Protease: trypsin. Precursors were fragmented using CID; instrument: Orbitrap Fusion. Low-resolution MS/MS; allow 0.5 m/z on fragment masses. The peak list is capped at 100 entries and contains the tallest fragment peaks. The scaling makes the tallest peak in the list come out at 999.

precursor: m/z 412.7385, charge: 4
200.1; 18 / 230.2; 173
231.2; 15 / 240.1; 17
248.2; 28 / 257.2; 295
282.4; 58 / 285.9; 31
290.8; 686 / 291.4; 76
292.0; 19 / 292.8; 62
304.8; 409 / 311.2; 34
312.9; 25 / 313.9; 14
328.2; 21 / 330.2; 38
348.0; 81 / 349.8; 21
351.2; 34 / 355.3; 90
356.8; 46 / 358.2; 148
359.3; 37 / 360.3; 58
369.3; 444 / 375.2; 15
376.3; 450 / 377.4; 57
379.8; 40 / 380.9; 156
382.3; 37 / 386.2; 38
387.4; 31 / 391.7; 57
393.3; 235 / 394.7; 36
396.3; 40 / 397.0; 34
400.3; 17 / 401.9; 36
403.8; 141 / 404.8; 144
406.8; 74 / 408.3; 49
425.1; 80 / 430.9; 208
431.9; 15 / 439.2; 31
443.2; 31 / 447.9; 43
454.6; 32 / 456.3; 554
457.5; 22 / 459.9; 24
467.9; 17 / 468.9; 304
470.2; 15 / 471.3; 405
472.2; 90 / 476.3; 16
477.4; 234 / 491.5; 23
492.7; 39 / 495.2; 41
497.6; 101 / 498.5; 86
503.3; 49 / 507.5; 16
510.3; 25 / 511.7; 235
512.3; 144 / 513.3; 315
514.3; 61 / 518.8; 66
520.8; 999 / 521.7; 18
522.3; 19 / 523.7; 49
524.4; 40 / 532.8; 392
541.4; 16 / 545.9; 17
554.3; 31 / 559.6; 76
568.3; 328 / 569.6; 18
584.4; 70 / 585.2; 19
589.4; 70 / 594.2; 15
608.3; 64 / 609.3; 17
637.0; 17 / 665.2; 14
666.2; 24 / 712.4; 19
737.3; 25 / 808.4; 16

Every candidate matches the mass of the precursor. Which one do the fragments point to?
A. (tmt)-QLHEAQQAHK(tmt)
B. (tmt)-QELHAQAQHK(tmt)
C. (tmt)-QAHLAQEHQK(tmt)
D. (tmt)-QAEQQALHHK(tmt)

A, which is (tmt)-QLHEAQQAHK(tmt). Ion matches (b and y): 26 for A, 20 for B, 9 for C and 11 for D.

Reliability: confident, 99%
Marked peaks: 376.3 is y1 | 513.3 is y2 | 257.2 is y2++ | 584.4 is y3 | 456.3 is y6++ | 520.8 is y7++ | 393.3 is y8+++ | 430.9 is y9+++ | 358.2 is b1 | 471.3 is b2 | 608.3 is b3 | 737.3 is b4 | 369.3 is b4++ | 404.8 is b5++ | 468.9 is b6++ | 532.8 is b7++ | 568.3 is b8++ | 330.2 is a1 | 304.8 is b3++ or y6+++ | 377.4 is y1 isotope | 472.2 is b2 isotope | 514.3 is y2 isotope | 585.2 is y3 isotope | 609.3 is b3 isotope